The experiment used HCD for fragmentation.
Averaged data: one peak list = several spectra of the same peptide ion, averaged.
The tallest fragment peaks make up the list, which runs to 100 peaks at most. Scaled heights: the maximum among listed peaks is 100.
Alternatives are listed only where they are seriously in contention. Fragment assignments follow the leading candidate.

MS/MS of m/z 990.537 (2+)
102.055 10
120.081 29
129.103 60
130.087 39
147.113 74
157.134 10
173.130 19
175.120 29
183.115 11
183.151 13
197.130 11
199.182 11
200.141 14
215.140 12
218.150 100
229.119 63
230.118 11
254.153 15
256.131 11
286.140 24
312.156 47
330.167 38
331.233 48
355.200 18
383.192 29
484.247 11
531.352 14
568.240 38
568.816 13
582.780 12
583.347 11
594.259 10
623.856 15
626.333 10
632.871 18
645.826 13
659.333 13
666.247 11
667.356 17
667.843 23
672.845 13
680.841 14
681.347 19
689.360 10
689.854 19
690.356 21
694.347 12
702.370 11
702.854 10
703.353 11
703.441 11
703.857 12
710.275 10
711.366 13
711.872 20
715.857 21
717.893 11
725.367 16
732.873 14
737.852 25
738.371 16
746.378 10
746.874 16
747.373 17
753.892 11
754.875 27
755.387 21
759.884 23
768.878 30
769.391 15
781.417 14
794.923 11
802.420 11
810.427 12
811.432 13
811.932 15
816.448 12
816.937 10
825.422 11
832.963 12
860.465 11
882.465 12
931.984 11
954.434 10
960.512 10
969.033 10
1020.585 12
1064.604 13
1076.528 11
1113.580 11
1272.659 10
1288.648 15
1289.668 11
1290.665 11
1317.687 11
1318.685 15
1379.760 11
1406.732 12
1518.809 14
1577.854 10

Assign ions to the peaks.
y1 +K (147.113), y2 +A (218.150), y3 +L (331.233), y5 +SI (531.352), y7 +TA (703.441), y13 (1379.760), b2 +DI (229.119), b3 +T (330.167), y1-H2O (129.103), y1-NH3 (130.087), y2-H2O (200.141), b3-H2O (312.156), b4-H2O (383.192), int(PLITAS) (583.347), b2 M+1 (230.118)

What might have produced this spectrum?
1. DITATVDSIPLITASILAK with a potassium ion in place of a proton (+37.956 Da) (unlocalised) - high

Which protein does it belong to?
Thymidine phosphorylase (deoA, P07650), residues 172 to 190.

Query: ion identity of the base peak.
The ion y2 gives the peak at m/z 218.150; it corresponds to the last 2 residues (AK), charge 1+.

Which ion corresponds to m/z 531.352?
The peak at m/z 531.352 is y5: the last 5 residues (SILAK), charge 1+.

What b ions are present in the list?
b2 and b3.